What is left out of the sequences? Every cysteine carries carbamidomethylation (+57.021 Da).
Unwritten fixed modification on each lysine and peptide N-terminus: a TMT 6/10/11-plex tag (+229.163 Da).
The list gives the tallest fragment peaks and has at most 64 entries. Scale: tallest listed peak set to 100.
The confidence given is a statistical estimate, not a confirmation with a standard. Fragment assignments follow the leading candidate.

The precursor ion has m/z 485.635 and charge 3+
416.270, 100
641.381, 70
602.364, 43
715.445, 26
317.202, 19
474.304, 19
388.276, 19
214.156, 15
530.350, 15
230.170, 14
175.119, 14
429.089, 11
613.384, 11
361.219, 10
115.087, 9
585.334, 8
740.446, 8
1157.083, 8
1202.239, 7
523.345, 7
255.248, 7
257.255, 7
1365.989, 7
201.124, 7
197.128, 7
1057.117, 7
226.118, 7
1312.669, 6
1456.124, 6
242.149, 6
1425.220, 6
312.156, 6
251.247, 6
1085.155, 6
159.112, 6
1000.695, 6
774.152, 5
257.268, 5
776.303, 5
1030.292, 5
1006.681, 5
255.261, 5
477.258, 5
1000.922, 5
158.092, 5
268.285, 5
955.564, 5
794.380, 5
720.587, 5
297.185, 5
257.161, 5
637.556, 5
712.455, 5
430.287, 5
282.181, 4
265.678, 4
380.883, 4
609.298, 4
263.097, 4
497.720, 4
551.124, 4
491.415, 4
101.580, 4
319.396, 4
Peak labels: y1 +R at 175.12, y3 +SV at 361.22, y4 +I at 474.30, y5 +Q at 602.36, y6 +L at 715.45, b1 +S at 317.20, b2 +V at 416.27, b4 +PQ at 641.38, b5 +V at 740.45, y1-NH3 at 158.09, y2-NH3 at 257.16, y5-NH3 at 585.33, a2 at 388.28, a4 at 613.38, a5 at 712.46, internal-VP at 197.13, internal-IS at 201.12, internal-LQ-CO at 214.16, internal-PQ at 226.12, internal-LQ at 242.15, intact tag at 230.17
Possible peptides:
* SVPQVLQISVR: 99%
Elemental formula: C62[13C]4H116N17[15N]O18
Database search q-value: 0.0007
Precursor neutral mass: 1453.883 Da
Order not fixed by the main ion series: P3-Q4, S9-V10

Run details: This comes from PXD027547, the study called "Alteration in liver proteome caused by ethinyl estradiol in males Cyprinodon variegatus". The sample was obtained from Cyprinodon variegatus. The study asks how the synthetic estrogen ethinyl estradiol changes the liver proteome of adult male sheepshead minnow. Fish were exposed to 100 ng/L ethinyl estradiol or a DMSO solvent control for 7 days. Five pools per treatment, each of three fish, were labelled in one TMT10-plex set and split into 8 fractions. Sample details: run type: fraction series; material: liver; sex: male; TMT mix: 5 ethinyl estradiol 100 ng/L pools and 5 solvent control (DMSO) pools; time: 7 days exposure. Protein cleavage by trypsin. Measurements were performed with LTQ Orbitrap Elite as the instrument.